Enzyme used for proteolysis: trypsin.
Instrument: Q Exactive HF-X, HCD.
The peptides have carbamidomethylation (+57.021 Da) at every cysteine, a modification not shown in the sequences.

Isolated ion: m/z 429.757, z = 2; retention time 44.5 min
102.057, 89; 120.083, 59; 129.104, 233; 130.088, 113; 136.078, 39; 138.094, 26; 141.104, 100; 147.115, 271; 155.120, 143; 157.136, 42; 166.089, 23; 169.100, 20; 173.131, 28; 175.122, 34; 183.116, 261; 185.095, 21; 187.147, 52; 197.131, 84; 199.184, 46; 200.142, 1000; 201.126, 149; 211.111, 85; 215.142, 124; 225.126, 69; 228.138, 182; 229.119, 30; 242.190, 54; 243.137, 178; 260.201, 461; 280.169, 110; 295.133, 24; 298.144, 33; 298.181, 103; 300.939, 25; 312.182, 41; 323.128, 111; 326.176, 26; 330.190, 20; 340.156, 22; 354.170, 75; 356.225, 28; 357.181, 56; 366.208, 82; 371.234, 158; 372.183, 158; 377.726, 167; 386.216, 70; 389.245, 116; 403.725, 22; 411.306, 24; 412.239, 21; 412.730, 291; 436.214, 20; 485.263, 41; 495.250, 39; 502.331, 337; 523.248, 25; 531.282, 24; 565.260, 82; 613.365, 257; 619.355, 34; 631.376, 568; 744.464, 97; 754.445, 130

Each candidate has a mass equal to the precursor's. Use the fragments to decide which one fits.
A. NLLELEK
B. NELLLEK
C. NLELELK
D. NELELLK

Answer: C, NLELELK.

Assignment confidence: very strong
Peak identities:
imm E 102.057
y1-18 129.104
y1-17 130.088
y1 147.115
a2 200.142
b2-17 211.111
internal-LE-28 215.142
internal-LE-18 225.126
b2 228.138
y2-18 242.190
internal-LE 243.137
y2 260.201
b3-17 340.156
internal-ELE-18 354.170
internal-LEL 356.225
b3 357.181
y3-18 371.234
internal-ELE 372.183
y3 389.245
y4 502.331
y5-18 613.365
y5 631.376
y6 744.464